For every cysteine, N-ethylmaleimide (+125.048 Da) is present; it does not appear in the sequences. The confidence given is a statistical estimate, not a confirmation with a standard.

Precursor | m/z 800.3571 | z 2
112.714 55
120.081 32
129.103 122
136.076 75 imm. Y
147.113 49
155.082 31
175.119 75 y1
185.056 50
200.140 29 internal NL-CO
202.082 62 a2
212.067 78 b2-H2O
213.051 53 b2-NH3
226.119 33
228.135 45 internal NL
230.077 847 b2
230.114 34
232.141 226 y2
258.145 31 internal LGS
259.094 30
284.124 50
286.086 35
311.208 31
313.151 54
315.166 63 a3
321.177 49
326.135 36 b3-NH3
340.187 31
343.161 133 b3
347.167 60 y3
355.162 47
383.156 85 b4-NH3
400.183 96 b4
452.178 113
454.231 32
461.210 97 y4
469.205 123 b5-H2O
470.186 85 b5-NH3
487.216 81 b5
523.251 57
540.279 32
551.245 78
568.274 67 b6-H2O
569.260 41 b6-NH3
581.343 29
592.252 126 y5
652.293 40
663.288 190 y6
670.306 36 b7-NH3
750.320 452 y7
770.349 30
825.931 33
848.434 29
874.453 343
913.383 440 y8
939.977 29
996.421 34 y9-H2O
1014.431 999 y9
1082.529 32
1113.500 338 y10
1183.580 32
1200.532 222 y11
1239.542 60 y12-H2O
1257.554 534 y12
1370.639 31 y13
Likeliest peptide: DNLGSVTYSAMNDGR, 99%
Modifications: none
Elemental formula: C64H102N20O26S
Share of listed intensity explained: 78%
Source protein: Protein lingerer (lig, Q86S05)
Position in protein: 1096-1110
Organism: Drosophila melanogaster
Order taken from the database: D1-N2

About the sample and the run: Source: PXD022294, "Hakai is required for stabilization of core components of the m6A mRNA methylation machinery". The sample was taken from Drosophila melanogaster. Experimental condition: strain: S2R+; material: cells; genotype: control knockdown (lacZ dsRNA). Protease: trypsin. Fragmentation was carried out by HCD, with Q Exactive Plus as the instrument.